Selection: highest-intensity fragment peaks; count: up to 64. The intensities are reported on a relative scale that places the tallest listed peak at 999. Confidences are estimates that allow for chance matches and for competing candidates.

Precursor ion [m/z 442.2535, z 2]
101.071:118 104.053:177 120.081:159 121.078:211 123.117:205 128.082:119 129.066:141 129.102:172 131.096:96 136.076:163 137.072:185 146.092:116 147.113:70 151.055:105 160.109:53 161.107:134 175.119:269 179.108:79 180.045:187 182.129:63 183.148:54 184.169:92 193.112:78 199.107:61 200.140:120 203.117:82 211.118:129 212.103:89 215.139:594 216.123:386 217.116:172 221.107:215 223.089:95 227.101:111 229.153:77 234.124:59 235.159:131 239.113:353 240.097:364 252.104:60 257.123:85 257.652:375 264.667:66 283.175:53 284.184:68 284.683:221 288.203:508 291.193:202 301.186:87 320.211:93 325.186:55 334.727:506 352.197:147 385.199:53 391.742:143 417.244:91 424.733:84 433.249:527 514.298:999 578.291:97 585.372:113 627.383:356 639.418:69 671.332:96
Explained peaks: 101.071 is a1, 175.119 is y1, 239.113 is b2-H2O, 240.097 is b2-NH3, 257.123 is b2, 257.652 is y4++, 288.203 is y2, 352.197 is b3-H2O, 417.244 is y3, 433.249 is parent-H2O++, 514.298 is y4, 578.291 is b5-H2O, 627.383 is y5
Match: QQLPEIR
Probability: 99%
Next best: none
Formula: C38H66N12O12; Precursor error: +0.1 ppm; Intensity explained: 38%; Cleavages seen: 5 of 6; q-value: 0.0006; Precursor neutral mass: 882.492 Da; Order taken from the database: none

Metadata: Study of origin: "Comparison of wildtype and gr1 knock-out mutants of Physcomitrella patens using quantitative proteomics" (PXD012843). Organism: Physcomitrium patens. The sample: material: protonema; treatment: low light; mixed genotypes: wild type background (plastid roGFP2 sensor line) and gr1 knockout. The peptides result from digestion with trypsin. Fragmentation: HCD; instrument: Q Exactive.